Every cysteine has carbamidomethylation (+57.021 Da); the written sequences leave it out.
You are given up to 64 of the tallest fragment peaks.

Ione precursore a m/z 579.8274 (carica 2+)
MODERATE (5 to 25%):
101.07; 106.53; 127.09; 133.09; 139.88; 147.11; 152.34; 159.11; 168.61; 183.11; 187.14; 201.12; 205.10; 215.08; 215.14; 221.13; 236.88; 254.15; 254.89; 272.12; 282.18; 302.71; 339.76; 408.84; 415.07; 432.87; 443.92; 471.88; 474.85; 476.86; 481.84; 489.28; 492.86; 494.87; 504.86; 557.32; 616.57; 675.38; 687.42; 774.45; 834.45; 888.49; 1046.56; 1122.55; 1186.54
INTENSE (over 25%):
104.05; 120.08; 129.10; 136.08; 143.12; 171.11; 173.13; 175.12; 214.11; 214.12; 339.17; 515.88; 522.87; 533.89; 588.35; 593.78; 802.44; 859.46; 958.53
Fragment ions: [(173.13, "a2"), (175.12, "y1"), (183.11, "b2-18"), (201.12, "b2"), (272.12, "int. VGD"), (282.18, "b3-18"), (489.28, "y5"), (588.35, "y6"), (687.42, "y7"), (802.44, "y8"), (859.46, "y9"), (958.53, "y10")]
Proposed peptide: LSVGDVVSGGLR
ID confidence: very high
Modifications: none | Molecular formula: C49H87N15O17 | Theoretical neutral mass: 1157.6404 Da | Backbone bonds with an ion: 7 of 11 | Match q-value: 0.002 | Protein: Sll1571 protein (sll1571, P73216) | Residues: 13-24 | Organism: Synechocystis sp. | Order not shown by the fragments: L1-S2, S8-L11

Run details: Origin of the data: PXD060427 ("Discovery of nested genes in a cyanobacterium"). Source organism: Synechocystis sp. PCC 6803. The sample: strain: PCC 6803; material: cells; genotype: wild type with plasmid pVZ322S expressing Slr1079-3xFLAG; treatment: bait: Slr1079-3xFLAG; time: 24 h after rhamnose induction; medium: CD medium (high-density cultivation); extract: anti-FLAG co-immunoprecipitation eluate. Protein digestion was performed with trypsin. Instrument: Q Exactive HF. The peak lists were processed by MaxQuant, which moves fragments of known charge to their 1+ m/z.